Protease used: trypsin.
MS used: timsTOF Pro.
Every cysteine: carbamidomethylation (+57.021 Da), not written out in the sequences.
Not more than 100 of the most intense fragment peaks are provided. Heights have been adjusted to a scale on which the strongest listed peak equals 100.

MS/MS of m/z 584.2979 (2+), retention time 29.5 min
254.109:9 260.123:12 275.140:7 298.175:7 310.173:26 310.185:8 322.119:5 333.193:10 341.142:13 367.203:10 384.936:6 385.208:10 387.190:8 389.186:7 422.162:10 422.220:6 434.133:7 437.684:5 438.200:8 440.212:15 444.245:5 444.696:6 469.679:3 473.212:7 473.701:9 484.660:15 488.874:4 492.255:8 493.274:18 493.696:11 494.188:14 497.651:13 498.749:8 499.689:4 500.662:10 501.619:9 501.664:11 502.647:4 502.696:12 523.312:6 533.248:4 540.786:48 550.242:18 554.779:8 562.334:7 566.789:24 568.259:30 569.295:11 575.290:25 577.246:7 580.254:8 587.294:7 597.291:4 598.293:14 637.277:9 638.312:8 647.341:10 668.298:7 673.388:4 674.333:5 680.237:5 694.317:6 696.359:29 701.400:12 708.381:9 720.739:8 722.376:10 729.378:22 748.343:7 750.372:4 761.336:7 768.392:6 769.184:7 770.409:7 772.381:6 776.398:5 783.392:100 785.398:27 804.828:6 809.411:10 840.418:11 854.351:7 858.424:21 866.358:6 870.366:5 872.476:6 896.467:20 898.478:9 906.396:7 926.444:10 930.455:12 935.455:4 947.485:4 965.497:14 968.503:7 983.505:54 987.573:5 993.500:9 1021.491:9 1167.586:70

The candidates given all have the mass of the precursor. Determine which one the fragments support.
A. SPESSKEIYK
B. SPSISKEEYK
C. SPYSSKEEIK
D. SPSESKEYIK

The answer is SPSISKEEYK, option B. b and y ions matched to peaks: 6 for A, 12 for B, 5 for C and 5 for D.

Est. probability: 0.99
Interpreted peaks:
254.109,b3-H2O
298.175,PSI internal
310.173,y2
367.203,b4-H2O
385.208,b4
387.190,KEE internal
492.255,y8 2+
540.786,y9 2+
550.242,y4-H2O
568.259,y4
575.290,precursor-H2O 2+
696.359,y5
729.378,b7
783.392,y6
840.418,b8-H2O
858.424,b8
896.467,y7
965.497,y8-H2O
983.505,y8
1021.491,b9
1167.586,precursor